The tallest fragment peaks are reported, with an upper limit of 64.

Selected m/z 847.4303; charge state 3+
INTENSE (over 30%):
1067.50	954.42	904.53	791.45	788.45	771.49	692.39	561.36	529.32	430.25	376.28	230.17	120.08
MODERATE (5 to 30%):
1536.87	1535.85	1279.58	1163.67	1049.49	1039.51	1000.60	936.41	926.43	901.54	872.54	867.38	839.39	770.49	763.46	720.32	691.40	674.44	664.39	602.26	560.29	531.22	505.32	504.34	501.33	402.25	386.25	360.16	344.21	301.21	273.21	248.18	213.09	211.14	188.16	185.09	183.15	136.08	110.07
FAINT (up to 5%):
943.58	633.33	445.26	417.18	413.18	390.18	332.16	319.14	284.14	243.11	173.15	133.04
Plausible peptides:
1. (+229.16)-NTDC(+57.02)FSLPDFGNATPIGQK(+229.16) (confidence 90%)
Elemental formula: C106[13C]8H176N26[15N]2O35S
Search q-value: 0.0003
Source protein: Sushi domain-containing protein (CFH, A0ABI7ZF47)
Organism: Felis catus
Measured neutral mass: 2539.269 Da
Peaks accounted for: 120.08 [immonium F], 133.04 [immonium C(cam)], 183.15 [internal LP-CO], 185.09 [internal PD-CO], 211.14 [internal LP], 213.09 [internal PD], 230.17 [whole tag], 243.11 [internal GNA], 319.14 [internal FGN], 344.21 [b1], 360.16 [internal PDF], 376.28 [y1], 386.25 [y5++], 390.18 [internal FGNA], 417.18 [internal PDFG], 445.26 [b2], 504.34 [y2], 529.32 [y8++], 531.22 [internal PDFGN], 560.29 [b3], 561.36 [y3], 602.26 [internal PDFGNA], 674.44 [y4], 720.32 [b4], 771.49 [y5], 839.39 [a5], 867.38 [b5], 872.54 [y6], 926.43 [a6], 936.41 [b6-H2O], 943.58 [y7], 954.42 [b6], 1039.51 [y17-H2O++], 1049.49 [b7-H2O], 1067.50 [b7], 1279.58 [b9]
Apparently also in the isolation window: (+229.16)-AEVYVIPWEK(+229.16) (2+), giving 430.25 [b2], 505.32 [y2], 691.40 [y3], 692.39 [b4], 788.45 [y4], 791.45 [b5], 901.54 [y5], 904.53 [b6], 1000.60 [y6], 1163.67 [y7]

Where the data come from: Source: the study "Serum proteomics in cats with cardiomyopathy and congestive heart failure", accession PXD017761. In terms of species, the sample is from Felis catus. The enzyme used for digestion was trypsin. MS/MS acquired on Q Exactive.